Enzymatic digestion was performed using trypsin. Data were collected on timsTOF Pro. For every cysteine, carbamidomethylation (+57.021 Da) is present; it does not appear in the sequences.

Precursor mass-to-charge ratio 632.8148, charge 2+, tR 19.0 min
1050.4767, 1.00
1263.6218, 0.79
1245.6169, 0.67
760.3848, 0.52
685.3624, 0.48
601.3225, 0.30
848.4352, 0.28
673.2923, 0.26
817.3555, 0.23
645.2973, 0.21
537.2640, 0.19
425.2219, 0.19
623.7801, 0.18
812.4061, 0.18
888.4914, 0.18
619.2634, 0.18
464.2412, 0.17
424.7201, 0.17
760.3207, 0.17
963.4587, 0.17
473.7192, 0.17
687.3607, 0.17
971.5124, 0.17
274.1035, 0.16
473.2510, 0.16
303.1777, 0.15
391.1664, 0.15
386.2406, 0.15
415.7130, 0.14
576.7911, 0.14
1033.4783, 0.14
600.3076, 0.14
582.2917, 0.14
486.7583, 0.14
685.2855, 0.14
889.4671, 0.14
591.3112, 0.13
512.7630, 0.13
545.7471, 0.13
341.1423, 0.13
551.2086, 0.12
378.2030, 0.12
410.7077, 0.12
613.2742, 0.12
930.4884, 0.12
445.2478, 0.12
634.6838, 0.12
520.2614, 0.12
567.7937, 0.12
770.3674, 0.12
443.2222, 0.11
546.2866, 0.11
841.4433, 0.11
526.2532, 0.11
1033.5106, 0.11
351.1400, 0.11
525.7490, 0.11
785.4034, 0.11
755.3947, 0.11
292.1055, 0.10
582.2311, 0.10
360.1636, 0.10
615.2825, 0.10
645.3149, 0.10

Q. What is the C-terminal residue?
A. Lysine, K.

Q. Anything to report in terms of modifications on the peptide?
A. Modifications to report: none.

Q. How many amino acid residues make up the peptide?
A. Peptide length = 12 residues.

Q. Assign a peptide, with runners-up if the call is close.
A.
- TLSDYGLHSGSK | 99%

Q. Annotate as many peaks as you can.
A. y4 378.2030 | y8-H2O++ 415.7130 | y8++ 424.7201 | y8++ isotope 425.2219 | y9-NH3++ 473.7192 | y10++ 525.7490 | y10++ isotope 526.2532 | y11++ 582.2917 | b6-H2O 619.2634 | y7 685.3624 | y8 848.4352 | y9 963.4587 | y10-NH3 1033.4783 | y10 1050.4767